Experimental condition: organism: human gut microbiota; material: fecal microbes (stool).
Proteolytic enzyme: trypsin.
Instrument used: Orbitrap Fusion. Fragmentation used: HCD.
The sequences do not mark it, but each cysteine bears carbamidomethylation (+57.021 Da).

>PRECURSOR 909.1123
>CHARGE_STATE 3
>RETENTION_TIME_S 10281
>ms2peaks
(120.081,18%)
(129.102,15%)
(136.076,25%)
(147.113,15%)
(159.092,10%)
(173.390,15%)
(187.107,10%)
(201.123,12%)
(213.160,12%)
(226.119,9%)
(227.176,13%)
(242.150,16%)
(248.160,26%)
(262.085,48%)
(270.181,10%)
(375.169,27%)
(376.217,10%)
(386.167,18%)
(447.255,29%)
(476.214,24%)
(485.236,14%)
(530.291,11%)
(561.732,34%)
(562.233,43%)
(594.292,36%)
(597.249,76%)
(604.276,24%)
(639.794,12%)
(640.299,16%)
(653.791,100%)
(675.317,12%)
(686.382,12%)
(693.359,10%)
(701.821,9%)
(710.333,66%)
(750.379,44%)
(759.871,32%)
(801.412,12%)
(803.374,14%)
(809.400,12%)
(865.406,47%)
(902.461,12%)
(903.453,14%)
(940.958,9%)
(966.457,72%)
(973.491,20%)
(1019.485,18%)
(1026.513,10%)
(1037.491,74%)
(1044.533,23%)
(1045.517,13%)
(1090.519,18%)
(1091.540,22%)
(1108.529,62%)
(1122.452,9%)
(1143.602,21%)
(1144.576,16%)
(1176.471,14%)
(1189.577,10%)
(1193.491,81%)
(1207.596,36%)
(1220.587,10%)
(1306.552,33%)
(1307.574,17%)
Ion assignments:
147.11 y1 +K
248.16 y2 +T
376.22 y3 +Q
447.26 y4 +A
594.29 y5 +M(ox)
693.36 y6 +V
750.38 y7 +G
865.41 y8 +D
966.46 y9 +T
1037.49 y10 +A
1108.53 y11 +A
1207.60 y12 +V
1122.45 b11
1193.49 b12 +A
129.10 y1-H2O
530.29 y5-CH4SO
686.38 y7-CH4SO
801.41 y8-CH4SO
902.46 y9-CH4SO
973.49 y10-CH4SO
1019.49 y10-H2O
1044.53 y11-CH4SO
1090.52 y11-H2O
1143.60 y12-CH4SO
1189.58 y12-H2O
1176.47 b12-NH3
213.16 LV internal
227.18 IL internal
242.15 GAI internal
270.18 VVA internal
375.17 GVM(ox)A internal
Peptide candidates:
- NMITGAAQM(diox)DGAILVVAATDGVM(ox)AQTK (low)
- NM(diox)ITGAAQMDGAILVVAATDGVM(ox)AQTK (very low)
The fragments leave the site open.
Measured neutral mass: 2724.315 Da